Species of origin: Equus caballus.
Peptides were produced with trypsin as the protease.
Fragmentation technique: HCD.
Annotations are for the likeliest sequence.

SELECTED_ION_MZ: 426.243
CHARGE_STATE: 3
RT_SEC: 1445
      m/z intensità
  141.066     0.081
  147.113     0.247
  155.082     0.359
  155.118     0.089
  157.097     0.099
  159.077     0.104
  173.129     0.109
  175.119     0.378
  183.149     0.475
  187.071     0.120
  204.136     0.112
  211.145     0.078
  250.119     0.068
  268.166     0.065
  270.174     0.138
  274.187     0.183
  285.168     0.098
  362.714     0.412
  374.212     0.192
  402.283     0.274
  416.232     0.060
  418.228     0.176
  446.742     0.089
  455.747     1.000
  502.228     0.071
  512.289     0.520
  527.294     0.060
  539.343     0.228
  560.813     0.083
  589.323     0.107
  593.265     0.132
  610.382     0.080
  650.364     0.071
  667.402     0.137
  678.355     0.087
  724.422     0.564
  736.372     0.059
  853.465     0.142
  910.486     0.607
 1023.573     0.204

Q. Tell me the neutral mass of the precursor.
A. Computed: 1275.707 Da. Method: (m/z − 1.00728) × 3.

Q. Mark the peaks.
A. 175.119 is y1, 274.187 is y2, 402.283 is y3, 539.343 is y4, 270.174 is y4(2+), 610.382 is y5, 667.402 is y6, 724.422 is y7, 362.714 is y7(2+), 853.465 is y8, 910.486 is y9, 455.747 is y9(2+), 1023.573 is y10, 512.289 is y10(2+), 560.813 is y11(2+), 374.212 is y11(3+), 589.323 is y12(2+), 157.097 is b2, 418.228 is y8-18(2+), 446.742 is y9-18(2+), 155.082 is int. GP, 159.077 is int. GE-28, 183.149 is int. PL-28, 187.071 is int. GE, 211.145 is int. PL, 268.166 is int. GPL

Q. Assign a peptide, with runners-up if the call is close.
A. VGPLGEGGAHKVR (0.99)